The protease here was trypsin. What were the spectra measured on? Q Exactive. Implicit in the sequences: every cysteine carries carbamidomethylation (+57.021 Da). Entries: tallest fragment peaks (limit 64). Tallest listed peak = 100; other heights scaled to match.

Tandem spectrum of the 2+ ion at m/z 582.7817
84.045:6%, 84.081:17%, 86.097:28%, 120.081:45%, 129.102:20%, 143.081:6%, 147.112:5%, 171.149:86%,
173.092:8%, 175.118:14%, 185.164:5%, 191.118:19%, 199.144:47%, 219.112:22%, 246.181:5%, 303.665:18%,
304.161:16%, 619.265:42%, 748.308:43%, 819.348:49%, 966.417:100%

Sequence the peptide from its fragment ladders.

The precursor's neutral mass is 1163.549 Da, given m/z 582.7817 and charge 2+.

The y-ion series, read from the C-terminus, with a start of 19.018 (water plus a proton):
y1 175.118: +156.100 = R
y2 304.161: +129.043 = E
y? 619.265: +315.104 = a gap that may be E + W (this step gives no order)
y? 748.308: +129.043 = E
y? 819.348: +71.040 = A
y? 966.417: +147.069 = F
Taking the last y ion from MH+ leaves 198.14 = a gap consistent with V + V

So far the sequence reads [198.14 Da]FAE[315.104 Da]ER, with masses in place of the unread parts.

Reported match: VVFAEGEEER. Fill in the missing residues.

- VV: calculated 198.137, observed 198.14
- GEE: calculated 315.107, observed 315.104
Total: 1163.546 Da calculated, 1163.549 Da from the precursor.

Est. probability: 0.99
Ion assignments: 84.045 immonium E-H2O | 120.081 immonium F | 171.149 a2 | 175.118 y1 | 191.118 int(FA-CO) | 199.144 b2 | 219.112 int(FA) | 304.161 y2 | 619.265 y5 | 748.308 y6 | 819.348 y7 | 966.417 y8